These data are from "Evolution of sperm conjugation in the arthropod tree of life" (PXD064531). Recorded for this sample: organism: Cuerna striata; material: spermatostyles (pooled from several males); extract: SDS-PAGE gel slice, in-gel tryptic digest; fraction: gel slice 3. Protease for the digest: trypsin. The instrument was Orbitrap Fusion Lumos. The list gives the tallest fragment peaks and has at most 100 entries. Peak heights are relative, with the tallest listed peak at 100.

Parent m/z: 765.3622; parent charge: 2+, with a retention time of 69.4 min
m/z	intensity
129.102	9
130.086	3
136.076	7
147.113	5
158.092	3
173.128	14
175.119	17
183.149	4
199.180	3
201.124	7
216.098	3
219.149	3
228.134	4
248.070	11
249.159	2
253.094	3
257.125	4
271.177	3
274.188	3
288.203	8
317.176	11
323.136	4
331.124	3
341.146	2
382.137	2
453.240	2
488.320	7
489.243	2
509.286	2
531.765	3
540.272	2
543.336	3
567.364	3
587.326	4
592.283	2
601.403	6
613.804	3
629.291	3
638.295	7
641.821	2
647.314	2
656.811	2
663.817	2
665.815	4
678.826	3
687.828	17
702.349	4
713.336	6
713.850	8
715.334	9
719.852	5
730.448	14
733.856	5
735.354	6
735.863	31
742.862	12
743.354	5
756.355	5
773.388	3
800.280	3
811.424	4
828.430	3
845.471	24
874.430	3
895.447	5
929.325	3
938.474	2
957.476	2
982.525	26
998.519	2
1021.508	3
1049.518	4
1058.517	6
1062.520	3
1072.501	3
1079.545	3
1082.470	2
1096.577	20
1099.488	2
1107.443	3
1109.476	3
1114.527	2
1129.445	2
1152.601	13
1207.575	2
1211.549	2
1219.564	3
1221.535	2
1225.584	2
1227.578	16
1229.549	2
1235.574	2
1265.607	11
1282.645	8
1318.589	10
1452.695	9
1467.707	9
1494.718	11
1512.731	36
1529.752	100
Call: SC(cam)WNHDEISLLR - 99%
Theoretical neutral mass: 1528.7093 Da
Mass error: +0.4 ppm
Intensity explained: 24%
Bonds covered: 10 of 11
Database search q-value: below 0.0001
From protein: Uncharacterized protein (g.27803, A0A1B6GI07)
Location: 40-51
Neutral mass: 1528.710 Da
Order not fixed by the main ion series: S1-C2
Peak annotations: 158.092 (y1-17) | 175.119 (y1) | 248.070 (b2) | 271.177 (y2-17) | 288.203 (y2) | 382.137 (internal-HDE) | 488.320 (y4) | 540.272 (y9-17^2) | 601.403 (y5) | 713.336 (y11-17^2) | 730.448 (y6) | 756.355 (precursor-18^2) | 800.280 (b6) | 845.471 (y7) | 929.325 (b7) | 982.525 (y8) | 1079.545 (y9-17) | 1096.577 (y9) | 1129.445 (b9) | 1282.645 (y10)